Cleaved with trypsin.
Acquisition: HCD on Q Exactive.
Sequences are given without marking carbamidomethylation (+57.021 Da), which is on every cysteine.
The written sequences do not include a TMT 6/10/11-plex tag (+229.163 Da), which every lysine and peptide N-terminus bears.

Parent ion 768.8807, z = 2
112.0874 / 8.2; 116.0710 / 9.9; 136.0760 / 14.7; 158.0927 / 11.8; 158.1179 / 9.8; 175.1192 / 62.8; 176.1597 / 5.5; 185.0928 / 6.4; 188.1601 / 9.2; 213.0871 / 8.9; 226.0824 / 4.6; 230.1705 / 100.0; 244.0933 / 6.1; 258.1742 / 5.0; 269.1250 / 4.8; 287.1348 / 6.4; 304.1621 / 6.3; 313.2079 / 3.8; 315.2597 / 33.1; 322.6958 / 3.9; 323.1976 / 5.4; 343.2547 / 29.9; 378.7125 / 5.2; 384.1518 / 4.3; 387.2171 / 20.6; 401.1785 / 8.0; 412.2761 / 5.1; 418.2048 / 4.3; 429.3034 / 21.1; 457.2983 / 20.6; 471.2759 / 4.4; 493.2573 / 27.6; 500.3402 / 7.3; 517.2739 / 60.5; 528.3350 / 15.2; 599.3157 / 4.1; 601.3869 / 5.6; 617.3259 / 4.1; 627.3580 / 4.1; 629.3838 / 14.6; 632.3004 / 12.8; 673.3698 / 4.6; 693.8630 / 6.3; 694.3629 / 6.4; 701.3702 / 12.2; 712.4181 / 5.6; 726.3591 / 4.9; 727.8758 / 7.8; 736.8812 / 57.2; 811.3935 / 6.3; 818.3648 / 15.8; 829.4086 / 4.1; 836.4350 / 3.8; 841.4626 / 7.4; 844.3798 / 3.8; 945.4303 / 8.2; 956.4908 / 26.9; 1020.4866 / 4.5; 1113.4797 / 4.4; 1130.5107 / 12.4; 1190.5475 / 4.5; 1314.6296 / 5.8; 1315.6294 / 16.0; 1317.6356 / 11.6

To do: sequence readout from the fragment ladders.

For the precursor at m/z 768.8807 in charge state 2+, the neutral mass is 1535.747 Da.

y ladder as read from the C-terminus, with water plus a proton (19.018) as the base:
y1 175.1192: +156.1014 = R
y2 304.1621: +129.0429 = E
y3 418.2048: +114.0427 = N
y4 517.2739: +99.0691 = V
y5 632.3004: +115.0265 = D
The whole peptide (MH+) lies 904.45 above the last y ion, matching residues left unassigned

b series, read from the N-terminus, beginning at a proton (1.007):
b1 343.2547: +342.2474 = L/I with the terminal +229.16
b2 457.2983: +114.0436 = N
b3 528.3350: +71.0367 = A
b4 629.3838: +101.0488 = T
b 1020.4866: +391.1028 = residues left unassigned

From b 629.3838, y 632.3004 and the neutral mass: 276.08 = a gap consistent with E + M(+15.99)

That gives LNAT<gap 276.08>DVNER; these steps do not settle the rest. Mass does not tell L from I, so L stands for either.

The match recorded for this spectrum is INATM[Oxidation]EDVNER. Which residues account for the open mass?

M[Oxidation]E weighs 276.078, for the gap of 276.08.
Its calculated mass is 1535.745 Da, and the precursor gives 1535.747.

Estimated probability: 99%
Assigned peaks: 175.1192 y(1) | 304.1621 y(2) | 418.2048 y(3) | 517.2739 y(4) | 632.3004 y(5) | 343.2547 b(1) | 457.2983 b(2) | 528.3350 b(3) | 629.3838 b(4) | 1020.4866 b(7) | 158.0927 y(1)-NH3 | 287.1348 y(2)-NH3 | 401.1785 y(3)-NH3 | 844.3798 y(7)-CH4SO | 945.4303 y(8)-CH4SO | 1130.5107 y(10)-CH4SO | 712.4181 b(5)-CH4SO | 841.4626 b(6)-CH4SO | 956.4908 b(7)-CH4SO | 315.2597 a(1) | 429.3034 a(2) | 500.3402 a(3) | 601.3869 a(4) | 736.8812 prec-CH4SO²⁺ | 112.0874 immonium R-NH3 | 230.1705 tag ion